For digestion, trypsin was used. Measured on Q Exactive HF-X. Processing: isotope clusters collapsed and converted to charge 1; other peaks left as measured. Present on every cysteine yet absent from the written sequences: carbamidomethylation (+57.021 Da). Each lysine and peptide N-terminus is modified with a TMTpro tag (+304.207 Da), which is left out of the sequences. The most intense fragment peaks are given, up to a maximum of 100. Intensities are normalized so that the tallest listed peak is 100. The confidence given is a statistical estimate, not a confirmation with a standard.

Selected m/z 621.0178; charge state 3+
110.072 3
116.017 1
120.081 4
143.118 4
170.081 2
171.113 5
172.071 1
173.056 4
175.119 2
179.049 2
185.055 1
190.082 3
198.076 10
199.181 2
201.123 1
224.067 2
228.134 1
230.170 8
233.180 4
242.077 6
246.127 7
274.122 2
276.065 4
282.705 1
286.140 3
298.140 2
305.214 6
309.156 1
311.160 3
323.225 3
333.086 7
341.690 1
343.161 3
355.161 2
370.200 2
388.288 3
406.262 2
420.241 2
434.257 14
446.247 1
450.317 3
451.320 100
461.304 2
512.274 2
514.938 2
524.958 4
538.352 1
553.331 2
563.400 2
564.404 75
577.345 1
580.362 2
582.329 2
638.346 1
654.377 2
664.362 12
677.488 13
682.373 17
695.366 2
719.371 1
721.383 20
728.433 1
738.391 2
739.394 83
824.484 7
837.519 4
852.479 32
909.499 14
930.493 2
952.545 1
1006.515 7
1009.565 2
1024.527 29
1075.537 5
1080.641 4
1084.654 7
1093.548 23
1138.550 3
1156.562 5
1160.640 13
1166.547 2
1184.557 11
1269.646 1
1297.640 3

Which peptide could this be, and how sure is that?
EFTGLGDCLIK
Est. probability: 99%

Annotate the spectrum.
451.320 (y1) | 564.404 (y2) | 282.705 (y2^2+) | 677.488 (y3) | 837.519 (y4) | 952.545 (y5) | 1009.565 (y6) | 434.257 (b1) | 682.373 (b3) | 739.394 (b4) | 852.479 (b5) | 909.499 (b6) | 1024.527 (b7) | 1184.557 (b8) | 1297.640 (b9) | 664.362 (b3-H2O) | 721.383 (b4-H2O) | 1006.515 (b7-H2O) | 1166.547 (b8-H2O) | 406.262 (a1) | 553.331 (a2) | 654.377 (a3) | 824.484 (a5) | 1156.562 (a8) | 1269.646 (a9) | 143.118 (int(GL-CO)) | 171.113 (int(GL)) | 173.056 (int(GD)) | 228.134 (int(GLG)) | 246.127 (int(CL-CO)) | 274.122 (int(CL)) | 276.065 (int(DC)) | 286.140 (int(LGD)) | 333.086 (int(GDC)) | 343.161 (int(GLGD)) | 120.081 (imm F) | 305.214 (tag ion)